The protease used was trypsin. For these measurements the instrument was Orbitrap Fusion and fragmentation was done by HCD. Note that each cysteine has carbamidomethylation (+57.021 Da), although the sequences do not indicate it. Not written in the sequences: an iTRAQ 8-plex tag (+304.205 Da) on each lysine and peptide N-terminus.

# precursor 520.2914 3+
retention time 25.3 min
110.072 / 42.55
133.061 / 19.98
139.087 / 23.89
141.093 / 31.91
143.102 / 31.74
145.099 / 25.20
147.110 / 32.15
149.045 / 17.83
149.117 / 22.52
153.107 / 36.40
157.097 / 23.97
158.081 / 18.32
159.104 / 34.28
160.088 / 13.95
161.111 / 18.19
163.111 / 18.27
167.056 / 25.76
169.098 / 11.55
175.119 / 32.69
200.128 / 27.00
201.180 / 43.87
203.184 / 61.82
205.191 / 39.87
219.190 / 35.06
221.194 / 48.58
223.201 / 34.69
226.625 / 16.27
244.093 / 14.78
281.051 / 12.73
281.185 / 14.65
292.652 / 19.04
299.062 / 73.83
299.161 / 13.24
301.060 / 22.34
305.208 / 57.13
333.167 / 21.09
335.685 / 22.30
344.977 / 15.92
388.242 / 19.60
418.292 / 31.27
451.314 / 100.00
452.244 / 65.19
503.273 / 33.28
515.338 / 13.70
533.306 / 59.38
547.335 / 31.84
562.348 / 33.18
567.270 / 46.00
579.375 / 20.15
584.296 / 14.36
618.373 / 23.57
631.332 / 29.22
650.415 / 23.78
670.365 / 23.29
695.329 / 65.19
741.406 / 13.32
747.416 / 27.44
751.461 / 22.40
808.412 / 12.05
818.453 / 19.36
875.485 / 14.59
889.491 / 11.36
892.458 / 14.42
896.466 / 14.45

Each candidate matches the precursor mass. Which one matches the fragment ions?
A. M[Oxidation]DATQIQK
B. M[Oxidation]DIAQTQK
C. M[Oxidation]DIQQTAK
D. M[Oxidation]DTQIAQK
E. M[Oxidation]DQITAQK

Pick E, M[Oxidation]DQITAQK. Matched ions (b and y): 4 for A, 4 for B, 5 for C, 5 for D and 8 for E.

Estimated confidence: 99%
Peaks accounted for: tag ion at 305.208 | y1 at 451.314 | b1 at 452.244 | b2-CH4SO at 503.273 | y2-NH3 at 562.348 | b2 at 567.270 | y2 at 579.375 | b3-CH4SO at 631.332 | y3 at 650.415 | b3 at 695.329 | y4 at 751.461 | b4 at 808.412